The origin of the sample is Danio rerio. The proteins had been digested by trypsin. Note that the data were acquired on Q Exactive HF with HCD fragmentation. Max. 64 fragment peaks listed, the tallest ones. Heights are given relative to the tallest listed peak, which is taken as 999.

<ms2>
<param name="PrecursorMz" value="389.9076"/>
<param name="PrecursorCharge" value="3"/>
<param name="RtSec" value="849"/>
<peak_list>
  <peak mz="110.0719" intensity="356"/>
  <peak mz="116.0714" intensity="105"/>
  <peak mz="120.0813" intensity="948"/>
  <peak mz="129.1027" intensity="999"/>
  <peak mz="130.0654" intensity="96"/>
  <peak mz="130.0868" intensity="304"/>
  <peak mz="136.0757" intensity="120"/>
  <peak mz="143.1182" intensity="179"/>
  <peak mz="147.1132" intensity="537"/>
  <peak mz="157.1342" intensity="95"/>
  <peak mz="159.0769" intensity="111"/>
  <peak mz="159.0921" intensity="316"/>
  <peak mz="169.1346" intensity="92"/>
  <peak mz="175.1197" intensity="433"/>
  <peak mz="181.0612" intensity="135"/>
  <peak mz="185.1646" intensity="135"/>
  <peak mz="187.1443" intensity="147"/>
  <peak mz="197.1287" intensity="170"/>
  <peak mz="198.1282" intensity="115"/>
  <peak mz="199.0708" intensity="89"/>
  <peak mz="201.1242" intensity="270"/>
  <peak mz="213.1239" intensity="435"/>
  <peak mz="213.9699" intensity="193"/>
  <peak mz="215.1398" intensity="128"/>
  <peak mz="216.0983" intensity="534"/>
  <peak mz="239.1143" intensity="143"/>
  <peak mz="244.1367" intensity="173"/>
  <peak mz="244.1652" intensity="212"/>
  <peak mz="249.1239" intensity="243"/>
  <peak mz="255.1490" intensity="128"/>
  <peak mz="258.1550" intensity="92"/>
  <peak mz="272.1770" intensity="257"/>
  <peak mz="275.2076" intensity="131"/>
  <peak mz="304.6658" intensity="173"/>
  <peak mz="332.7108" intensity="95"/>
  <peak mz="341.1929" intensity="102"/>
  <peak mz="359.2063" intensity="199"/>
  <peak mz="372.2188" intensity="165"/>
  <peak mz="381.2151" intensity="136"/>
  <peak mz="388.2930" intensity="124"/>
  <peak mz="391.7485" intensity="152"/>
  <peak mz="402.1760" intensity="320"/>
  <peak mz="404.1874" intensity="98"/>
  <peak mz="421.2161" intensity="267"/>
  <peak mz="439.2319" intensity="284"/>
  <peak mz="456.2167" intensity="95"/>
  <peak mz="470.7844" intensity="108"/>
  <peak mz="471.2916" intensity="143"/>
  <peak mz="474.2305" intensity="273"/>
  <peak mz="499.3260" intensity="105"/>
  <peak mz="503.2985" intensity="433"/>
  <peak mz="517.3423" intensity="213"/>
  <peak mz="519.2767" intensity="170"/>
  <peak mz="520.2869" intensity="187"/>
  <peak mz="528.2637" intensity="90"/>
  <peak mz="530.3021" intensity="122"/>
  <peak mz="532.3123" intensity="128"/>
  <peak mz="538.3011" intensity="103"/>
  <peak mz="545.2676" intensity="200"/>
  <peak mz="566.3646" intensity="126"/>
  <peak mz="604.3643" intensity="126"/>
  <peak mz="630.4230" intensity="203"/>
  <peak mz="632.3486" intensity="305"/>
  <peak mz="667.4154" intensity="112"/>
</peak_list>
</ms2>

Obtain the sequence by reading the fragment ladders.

The neutral mass calculated from the precursor m/z 389.9076 and charge 3+ is 1166.701 Da.

y series, C-terminal residue first, counted from water plus a proton (19.018):
y1 147.1132: +128.0954 = K
y2 275.2076: +128.0944 = K
y3 388.2930: +113.0854 = L/I
y4 517.3423: +129.0493 = E
y5 630.4230: +113.0807 = L/I
Between the last y ion and the whole peptide (MH+): 537.29 = a gap, left open

We read the b series from the N-terminus, starting from a proton (1.007):
b2 239.1143: +238.1070 = a gap, perhaps H + T
b4 439.2319: +200.1176 = a gap, perhaps L/I + S, or T + V
b5 538.3011: +99.0692 = V

Sequence with mass gaps: {238.1070}{200.1176}VLELKK. Mass does not tell L from I, so L stands for either.

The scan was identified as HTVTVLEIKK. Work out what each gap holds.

Gap 238.1070 -> HT (238.107)
Gap 200.1176 -> VT (200.116)
The peptide's calculated mass is 1166.702 Da.

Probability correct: 0.99
Peaks accounted for: 110.0719 = imm H; 129.1027 = y1-H2O; 130.0868 = y1-NH3; 147.1132 = y1; 239.1143 = b2; 275.2076 = y2; 388.2930 = y3; 421.2161 = b4-H2O; 439.2319 = b4; 499.3260 = y4-H2O; 517.3423 = y4; 520.2869 = b5-H2O; 538.3011 = b5; 630.4230 = y5